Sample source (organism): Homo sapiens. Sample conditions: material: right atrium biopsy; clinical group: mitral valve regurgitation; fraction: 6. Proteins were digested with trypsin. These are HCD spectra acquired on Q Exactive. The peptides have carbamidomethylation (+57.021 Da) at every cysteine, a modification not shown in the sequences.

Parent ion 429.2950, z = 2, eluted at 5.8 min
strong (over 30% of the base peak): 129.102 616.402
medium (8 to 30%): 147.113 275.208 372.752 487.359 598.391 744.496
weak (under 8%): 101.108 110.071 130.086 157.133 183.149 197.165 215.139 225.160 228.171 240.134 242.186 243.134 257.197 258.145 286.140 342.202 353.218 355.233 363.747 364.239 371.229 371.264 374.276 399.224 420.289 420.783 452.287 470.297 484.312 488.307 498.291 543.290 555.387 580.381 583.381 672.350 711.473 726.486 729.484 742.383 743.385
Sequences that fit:
#1 IKEIVKK (90%)
Modified residues: none
Elemental formula: C40H76N10O10
Error: +1.0 ppm
Bonds covered: 6 of 6
Observed mass: 856.575 Da
Order taken from the database: none
Labelled peaks:
imm. K 101.108
y1-H2O 129.102
y1-NH3 130.086
y1 147.113
EI-CO internal 215.139
b2-NH3 225.160
VK internal 228.171
KE-H2O internal 240.134
b2 242.186
EI internal 243.134
y2-H2O 257.197
KE internal 258.145
y2 275.208
EIV internal 342.202
b3-H2O 353.218
y6-H2O 2+ 363.747
y6-NH3 2+ 364.239
b3 371.229
y6 2+ 372.752
y3 374.276
p-H2O 2+ 420.289
p-NH3 2+ 420.783
KEIV internal 470.297
b4 484.312
y4 487.359
a5 555.387
b5 583.381
y5-H2O 598.391
y5 616.402
b6 711.473
y6-H2O 726.486
y6 744.496